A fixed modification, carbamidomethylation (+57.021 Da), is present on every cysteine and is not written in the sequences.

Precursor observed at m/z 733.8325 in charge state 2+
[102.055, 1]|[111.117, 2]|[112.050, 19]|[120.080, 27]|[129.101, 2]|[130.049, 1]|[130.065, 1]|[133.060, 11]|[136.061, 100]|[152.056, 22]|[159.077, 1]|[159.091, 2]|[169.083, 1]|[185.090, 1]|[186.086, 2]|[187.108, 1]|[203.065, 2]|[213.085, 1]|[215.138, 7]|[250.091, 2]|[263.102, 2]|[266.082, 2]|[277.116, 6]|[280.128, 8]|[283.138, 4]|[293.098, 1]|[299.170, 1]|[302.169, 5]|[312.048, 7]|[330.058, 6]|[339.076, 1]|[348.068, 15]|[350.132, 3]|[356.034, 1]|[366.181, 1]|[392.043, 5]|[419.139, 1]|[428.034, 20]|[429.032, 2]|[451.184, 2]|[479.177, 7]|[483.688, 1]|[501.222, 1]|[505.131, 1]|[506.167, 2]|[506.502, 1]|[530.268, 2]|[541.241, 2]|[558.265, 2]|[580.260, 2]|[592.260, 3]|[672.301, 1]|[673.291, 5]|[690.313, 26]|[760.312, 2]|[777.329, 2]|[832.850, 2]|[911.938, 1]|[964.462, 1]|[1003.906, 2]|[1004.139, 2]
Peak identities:
mz,ion
133.060,y(1)
280.128,y(2)
690.313,y(7)
203.065,b(2)
350.132,b(3)
479.177,b(4)
592.260,b(5)
777.329,b(7)
263.102,y(2)-NH3
673.291,y(7)-NH3
760.312,b(7)-NH3
283.138,internal GQP
299.170,internal LGQ
558.265,internal PGQGAF
102.055,imm. E
120.080,imm. F
Peptide: SDFELGQPGQGAFN
Confidence in the match: 99%
PTMs: none
Chemical formula: C64H91N17O23
Theoretical neutral mass: 1465.6474 Da
Bond coverage: 7 of 13
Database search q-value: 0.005
Organism: Caulobacter vibrioides

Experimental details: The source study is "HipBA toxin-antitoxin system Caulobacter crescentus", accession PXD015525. The sample was sourced from Caulobacter vibrioides NA1000. Sample details: strain: NA1000; material: cells; genotype: wild type; time: exponential phase; medium: PYE; extract: SCX fraction, IMAC phosphopeptide enrichment. For digestion, trypsin was used. Peptides were fragmented with HCD and the spectra were recorded on Q Exactive.